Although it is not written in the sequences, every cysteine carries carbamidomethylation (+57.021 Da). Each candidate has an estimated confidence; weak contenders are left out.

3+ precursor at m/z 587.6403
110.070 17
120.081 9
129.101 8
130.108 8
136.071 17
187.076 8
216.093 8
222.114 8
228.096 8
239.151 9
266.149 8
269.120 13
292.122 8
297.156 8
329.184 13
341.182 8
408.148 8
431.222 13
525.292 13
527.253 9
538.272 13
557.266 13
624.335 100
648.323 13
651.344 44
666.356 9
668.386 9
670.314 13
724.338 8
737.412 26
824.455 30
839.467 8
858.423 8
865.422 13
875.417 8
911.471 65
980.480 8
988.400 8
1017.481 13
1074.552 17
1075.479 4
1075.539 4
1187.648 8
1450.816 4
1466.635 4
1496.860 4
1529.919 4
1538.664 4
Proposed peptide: GSTLSQIYSSLGYSGLK [0.90]
Elemental formula: C78H125N19O27
Error: -0.1 ppm
Explained intensity: 44%
Backbone bonds with an ion: 6 of 16
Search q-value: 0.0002
Precursor neutral mass: 1759.899 Da
Assigned peaks: 624.335 y6, 737.412 y7, 824.455 y8, 911.471 y9, 1074.552 y10, 1187.648 y11, 129.101 y1-H2O, 228.096 b3-H2O, 341.182 b4-H2O, 557.266 b6-NH3, 329.184 int. LSQ

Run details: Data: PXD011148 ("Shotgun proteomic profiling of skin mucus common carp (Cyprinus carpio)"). The biological source of the sample is Cyprinus carpio. Recorded for this sample: material: skin mucus; treatment: non-exposed control; group: non-exposed control. Enzyme: trypsin. Acquisition was done on TripleTOF 5600.